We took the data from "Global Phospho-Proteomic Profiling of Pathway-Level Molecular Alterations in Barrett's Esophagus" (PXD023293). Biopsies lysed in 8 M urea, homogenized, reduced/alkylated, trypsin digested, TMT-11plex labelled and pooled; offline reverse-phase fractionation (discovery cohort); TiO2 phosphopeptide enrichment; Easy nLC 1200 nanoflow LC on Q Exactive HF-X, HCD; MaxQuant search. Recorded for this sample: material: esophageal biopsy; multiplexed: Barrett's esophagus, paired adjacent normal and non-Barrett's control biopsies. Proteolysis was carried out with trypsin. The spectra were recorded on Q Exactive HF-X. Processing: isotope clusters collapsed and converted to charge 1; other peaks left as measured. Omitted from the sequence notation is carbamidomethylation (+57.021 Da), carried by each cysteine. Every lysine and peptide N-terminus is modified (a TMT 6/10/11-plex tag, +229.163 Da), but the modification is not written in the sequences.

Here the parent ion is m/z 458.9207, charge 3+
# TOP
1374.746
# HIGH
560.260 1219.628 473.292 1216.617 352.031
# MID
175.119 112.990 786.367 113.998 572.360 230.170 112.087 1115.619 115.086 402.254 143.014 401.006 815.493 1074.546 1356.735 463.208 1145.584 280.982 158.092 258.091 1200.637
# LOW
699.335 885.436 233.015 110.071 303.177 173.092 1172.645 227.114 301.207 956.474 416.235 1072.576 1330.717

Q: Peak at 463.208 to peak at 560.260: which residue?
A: Difference 97.052, in line with proline (P) (residue mass 97.053).

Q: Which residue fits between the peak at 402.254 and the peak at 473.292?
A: The spacing comes out at 71.038. That corresponds to alanine (A), residue mass 71.037.

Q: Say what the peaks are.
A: 175.119 is y1; 303.177 is y3; 463.208 is y4; 560.260 is y5; 1074.546 is y10; 301.207 is b1; 402.254 is b2; 473.292 is b3; 572.360 is b4; 815.493 is b6; 1072.576 is b8; 1200.637 is b10; 158.092 is y1-NH3; 699.335 is y6-NH3; 786.367 is y7-NH3; 885.436 is y8-NH3; 956.474 is y9-NH3; 1172.645 is a10; 1374.746 is p; 112.087 is imm. R-NH3; 230.170 is whole tag

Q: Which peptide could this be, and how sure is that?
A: ATAVSRPCAGR
Probability correct: 0.99
Runners-up: none